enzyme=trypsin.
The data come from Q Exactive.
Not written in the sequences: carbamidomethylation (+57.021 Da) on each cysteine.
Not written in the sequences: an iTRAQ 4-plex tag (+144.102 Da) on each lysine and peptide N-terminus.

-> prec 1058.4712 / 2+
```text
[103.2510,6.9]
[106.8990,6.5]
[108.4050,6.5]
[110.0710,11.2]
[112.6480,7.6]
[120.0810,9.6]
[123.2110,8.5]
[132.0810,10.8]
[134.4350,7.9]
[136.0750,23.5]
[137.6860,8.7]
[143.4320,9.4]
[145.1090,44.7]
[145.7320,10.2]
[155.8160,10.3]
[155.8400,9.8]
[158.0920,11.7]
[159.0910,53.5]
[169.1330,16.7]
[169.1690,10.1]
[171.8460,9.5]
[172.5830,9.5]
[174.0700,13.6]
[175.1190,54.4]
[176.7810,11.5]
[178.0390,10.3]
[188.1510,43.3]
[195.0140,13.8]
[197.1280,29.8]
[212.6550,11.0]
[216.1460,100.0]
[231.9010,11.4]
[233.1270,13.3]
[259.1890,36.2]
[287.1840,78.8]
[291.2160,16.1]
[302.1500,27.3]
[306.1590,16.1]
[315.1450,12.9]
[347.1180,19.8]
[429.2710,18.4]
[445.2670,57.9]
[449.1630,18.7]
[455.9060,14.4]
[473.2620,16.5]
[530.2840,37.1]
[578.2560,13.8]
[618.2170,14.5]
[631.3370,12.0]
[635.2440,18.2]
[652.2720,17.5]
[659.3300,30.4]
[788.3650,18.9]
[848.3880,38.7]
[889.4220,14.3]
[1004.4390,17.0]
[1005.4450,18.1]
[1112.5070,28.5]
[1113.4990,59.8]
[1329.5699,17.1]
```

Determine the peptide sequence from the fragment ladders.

With a charge of 2+, the precursor at m/z 1058.4712 amounts to 2114.928 Da as a neutral molecule.

Here is the y series, read from the C-terminus and starting from water plus a proton (19.018):
y1 175.1190: +156.1012 = R
y2 306.1590: +131.0400 = M
y4 652.2720: +346.1130 = possibly C(+57.02) + W
y6 848.3880: +196.1160 = possibly P + V
y8 1112.5070: +264.1190 = possibly T + Y
Last y ion to whole peptide (MH+): 1003.43 = an unassigned stretch

The b series is read from the N-terminus and starts from a proton (1.007):
b1 216.1460: +215.1387 = A with the terminal +144.10
b2 287.1840: +71.0380 = A
b3 473.2620: +186.0780 = W
b4 530.2840: +57.0220 = G
b5 659.3300: +129.0460 = E
b6 788.3650: +129.0350 = E
b7 889.4220: +101.0570 = T
b8 1004.4390: +115.0170 = D

Reading, N- to C-terminus: AAWGEETD<264.1190><196.1160><346.1130>MR (unresolved stretches are given as masses).

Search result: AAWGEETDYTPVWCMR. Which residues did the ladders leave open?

264.1190: YT, 264.111 by calculation
196.1160: PV, 196.121 by calculation
346.1130: WC(cam), 346.110 by calculation
The peptide's calculated mass is 2114.931 Da.

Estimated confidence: 99%
Peak assignments:
136.08  Imm-Y
145.11  whole tag
158.09  y1-NH3
159.09  Imm-W
169.13  int(PV-CO)
175.12  y1
188.15  a1
197.13  int(PV)
216.15  b1
259.19  a2
287.18  b2
306.16  y2
315.15  int(AWG)
347.12  int(WC)
445.27  a3
449.16  y3-NH3
473.26  b3
530.28  b4
635.24  y4-NH3
652.27  y4
659.33  b5
788.37  b6
848.39  y6
889.42  b7
1004.44  b8
1005.45  b8 13C
1112.51  y8